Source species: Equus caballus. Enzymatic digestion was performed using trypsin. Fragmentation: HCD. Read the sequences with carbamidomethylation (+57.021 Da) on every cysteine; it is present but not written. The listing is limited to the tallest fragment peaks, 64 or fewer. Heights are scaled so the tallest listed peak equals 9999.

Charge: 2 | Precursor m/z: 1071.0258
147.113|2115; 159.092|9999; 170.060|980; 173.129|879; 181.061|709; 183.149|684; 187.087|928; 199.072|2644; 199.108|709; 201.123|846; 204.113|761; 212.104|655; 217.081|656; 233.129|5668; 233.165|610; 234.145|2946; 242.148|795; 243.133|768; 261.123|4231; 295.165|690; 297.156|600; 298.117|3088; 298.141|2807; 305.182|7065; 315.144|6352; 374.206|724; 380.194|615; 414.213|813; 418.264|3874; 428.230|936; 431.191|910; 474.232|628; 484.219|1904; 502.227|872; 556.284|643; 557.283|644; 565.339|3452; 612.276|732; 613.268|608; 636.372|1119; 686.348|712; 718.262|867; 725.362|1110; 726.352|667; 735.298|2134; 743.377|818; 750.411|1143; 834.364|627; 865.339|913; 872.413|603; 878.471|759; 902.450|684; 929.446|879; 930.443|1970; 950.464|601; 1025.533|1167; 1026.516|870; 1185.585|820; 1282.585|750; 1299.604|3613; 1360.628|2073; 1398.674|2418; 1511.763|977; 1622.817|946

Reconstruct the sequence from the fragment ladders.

The 2+ precursor ion, m/z 1071.0258, has neutral mass 2140.037 Da.

Reading the y ions from the C-terminus, with water plus a proton (19.018) as the start:
y1 147.113: +128.095 = K
y2 234.145: +87.032 = S
y3 305.182: +71.037 = A
y4 418.264: +113.082 = L/I
y5 565.339: +147.075 = F
y6 636.372: +71.033 = A
y7 750.411: +114.039 = N
y8 878.471: +128.060 = Q
y9 1025.533: +147.062 = F
y11 1299.604: +274.071 = a gap consistent with C(+57.02) + N
y12 1398.674: +99.070 = V
y13 1511.763: +113.089 = L/I
Intact peptide (MH+) less the final y ion: 629.28 = an unresolved gap

The b-ion series, read from the N-terminus, with a start of 1.007 (one proton):
b2 217.081: +216.074 = a gap consistent with D + T, or E + S
b4 502.227: +285.146 = a gap consistent with E + R, or V + W
b6 743.377: +241.150 = a gap consistent with L/I + Q

b 502.227 plus y 1511.763 differs from the neutral mass plus two protons by 128.06 = Q

From these steps alone: [216.074][285.146]QLV[274.071]FQNAFLASK. Any L could be I.

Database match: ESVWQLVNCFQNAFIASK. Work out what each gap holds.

216.074 Da is ES, whose residues add up to 216.075.
285.146 Da is VW, whose residues add up to 285.148.
274.071 Da is NC[Carbamidomethyl], whose residues add up to 274.074.
The peptide's calculated mass is 2140.041 Da.

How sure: 0.99
Assigned peaks:
147.113	y1
234.145	y2
305.182	y3
418.264	y4
565.339	y5
636.372	y6
750.411	y7
878.471	y8
1025.533	y9
1185.585	y10
1299.604	y11
1398.674	y12
1511.763	y13
217.081	b2
502.227	b4
743.377	b6
1282.585	y11-NH3
1622.817	y14-NH3
199.072	b2-H2O
298.141	b3-H2O
484.219	b4-H2O
612.276	b5-H2O
613.268	b5-NH3
725.362	b6-H2O
726.352	b6-NH3
474.232	a4
242.148	int QL
315.144	int WQ
414.213	int VWQ
428.230	int WQL
159.092	Imm-W